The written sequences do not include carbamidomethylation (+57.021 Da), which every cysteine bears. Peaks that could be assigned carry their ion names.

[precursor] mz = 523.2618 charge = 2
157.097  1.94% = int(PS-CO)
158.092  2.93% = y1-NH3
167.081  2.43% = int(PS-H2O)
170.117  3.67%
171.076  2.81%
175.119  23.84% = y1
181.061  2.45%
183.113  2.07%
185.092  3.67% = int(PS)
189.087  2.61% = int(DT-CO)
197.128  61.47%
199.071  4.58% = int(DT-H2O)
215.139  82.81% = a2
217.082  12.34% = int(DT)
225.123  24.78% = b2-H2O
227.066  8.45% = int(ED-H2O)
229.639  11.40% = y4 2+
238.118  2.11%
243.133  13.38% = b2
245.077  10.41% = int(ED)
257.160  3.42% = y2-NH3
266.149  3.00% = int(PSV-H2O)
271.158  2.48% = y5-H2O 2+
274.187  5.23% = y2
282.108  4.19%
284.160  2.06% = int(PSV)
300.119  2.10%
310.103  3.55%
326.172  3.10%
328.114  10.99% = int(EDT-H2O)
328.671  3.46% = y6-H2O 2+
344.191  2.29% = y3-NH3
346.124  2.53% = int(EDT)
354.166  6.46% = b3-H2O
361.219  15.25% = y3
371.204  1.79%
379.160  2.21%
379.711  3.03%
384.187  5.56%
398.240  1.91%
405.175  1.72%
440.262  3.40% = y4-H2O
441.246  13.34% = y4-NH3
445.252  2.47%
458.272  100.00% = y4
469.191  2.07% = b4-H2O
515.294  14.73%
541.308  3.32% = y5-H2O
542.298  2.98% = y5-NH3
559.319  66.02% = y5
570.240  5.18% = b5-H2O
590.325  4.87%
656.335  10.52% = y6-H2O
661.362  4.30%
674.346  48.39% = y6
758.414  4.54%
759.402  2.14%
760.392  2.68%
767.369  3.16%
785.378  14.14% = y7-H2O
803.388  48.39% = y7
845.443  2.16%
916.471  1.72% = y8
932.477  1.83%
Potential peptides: {"ELEDTPSVR": "99%"}
Modified residues: none; Calculated mass: 1044.5088 Da; Error: +0.3 ppm; Matched intensity: 80%; Bond coverage: 8 of 8; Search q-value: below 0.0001; Taxon: Ruegeria pomeroyi

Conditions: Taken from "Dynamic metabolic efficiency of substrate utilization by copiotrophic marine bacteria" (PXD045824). The study covers Alteromonas macleodii and Ruegeria pomeroyi DSS-3. The sample: strain: DSS-3; material: cells; medium: glucose + acetate. Digest: trypsin. Spectra were acquired on Orbitrap Fusion.